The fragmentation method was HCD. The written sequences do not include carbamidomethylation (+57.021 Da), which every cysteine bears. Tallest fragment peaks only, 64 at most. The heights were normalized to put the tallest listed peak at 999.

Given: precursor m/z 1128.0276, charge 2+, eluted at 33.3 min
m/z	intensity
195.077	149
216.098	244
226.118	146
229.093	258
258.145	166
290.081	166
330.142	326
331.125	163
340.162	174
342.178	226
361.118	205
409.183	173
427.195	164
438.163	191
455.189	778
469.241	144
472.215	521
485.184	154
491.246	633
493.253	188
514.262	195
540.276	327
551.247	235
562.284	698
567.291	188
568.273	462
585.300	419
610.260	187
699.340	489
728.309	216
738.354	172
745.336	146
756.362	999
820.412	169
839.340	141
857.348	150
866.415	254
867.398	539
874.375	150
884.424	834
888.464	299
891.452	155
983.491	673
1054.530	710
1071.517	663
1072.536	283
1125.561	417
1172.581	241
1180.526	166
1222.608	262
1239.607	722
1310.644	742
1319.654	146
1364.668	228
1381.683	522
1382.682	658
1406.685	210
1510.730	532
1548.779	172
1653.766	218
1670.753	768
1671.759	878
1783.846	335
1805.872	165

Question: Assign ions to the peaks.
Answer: 216.10 TN internal, 226.12 b_3-H2O, 229.09 NN internal, 258.15 y_2-H2O, 290.08 CE internal, 330.14 TNN internal, 340.16 b_4-H2O, 342.18 NNL internal, 361.12 CEA internal, 455.19 b_5-NH3, 472.22 b_5, 491.25 y_4, 562.28 y_5, 567.29 b_6-H2O, 568.27 b_6-NH3, 585.30 b_6, 699.34 y_6, 728.31 b_7-NH3, 738.35 y_7-H2O, 745.34 b_7, 756.36 y_7, 857.35 b_8-NH3, 866.42 y_8-H2O, 867.40 y_8-NH3, 874.38 b_8, 884.42 y_8, 983.49 y_9, 1054.53 y_10, 1125.56 y_11, 1239.61 y_12, 1310.64 y_13, 1364.67 y_14-NH3, 1381.68 y_14, 1382.68 y_14 isotope, 1510.73 y_15, 1670.75 y_16, 1671.76 y_16 isotope, 1783.85 y_17

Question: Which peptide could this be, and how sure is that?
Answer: {"AATNNLCEAANAAVQGHASQEK": 0.99}

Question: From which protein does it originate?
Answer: Talin-1 (TLN1, Q9Y490), residues 2402 to 2423.

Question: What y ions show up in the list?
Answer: y4, y5, y6, y7, y8, y9, y10, y11, y12, y13, y14, y15, y16 and y17.

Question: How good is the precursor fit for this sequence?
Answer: The computed m/z is 1128.0271; the error is therefore +0.4 ppm.

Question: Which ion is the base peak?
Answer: m/z 756.362 is y_7: the last 7 residues (GHASQEK), charge 1+.